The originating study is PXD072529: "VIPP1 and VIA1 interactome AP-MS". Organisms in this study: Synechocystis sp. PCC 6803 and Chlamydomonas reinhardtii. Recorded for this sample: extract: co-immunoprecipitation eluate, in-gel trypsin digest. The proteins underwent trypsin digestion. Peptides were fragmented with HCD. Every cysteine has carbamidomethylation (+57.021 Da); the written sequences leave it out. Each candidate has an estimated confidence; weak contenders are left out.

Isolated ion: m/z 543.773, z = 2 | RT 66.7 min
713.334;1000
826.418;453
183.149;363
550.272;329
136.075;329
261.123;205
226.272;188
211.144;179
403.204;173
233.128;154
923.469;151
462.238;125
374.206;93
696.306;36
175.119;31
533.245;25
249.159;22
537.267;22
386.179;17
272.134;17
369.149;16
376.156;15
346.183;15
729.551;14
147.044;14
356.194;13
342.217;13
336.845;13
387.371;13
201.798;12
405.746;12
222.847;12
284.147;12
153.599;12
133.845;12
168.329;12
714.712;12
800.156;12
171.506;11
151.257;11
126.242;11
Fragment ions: 175.12 y1, 346.18 y3, 403.20 y4, 550.27 y5, 713.33 y6, 826.42 y7, 923.47 y8, 462.24 y8^2+, 261.12 b2, 374.21 b3, 537.27 b4, 272.13 y2-NH3, 386.18 y4-NH3, 533.25 y5-NH3, 696.31 y6-NH3, 356.19 b3-H2O, 233.13 a2, 183.15 internal PI-CO, 211.14 internal PI, 136.08 immonium Y
Top candidate: YPIYFGGNR, 0.99
Molecular formula: C52H71N13O13
Calculated mass: 1085.5294 Da
Bonds covered: 7 of 8
From protein: Cytochrome f (petA, P23577)
Residues: 177-185
Precursor neutral mass: 1085.531 Da
Residues whose order the peaks leave open: G7-N8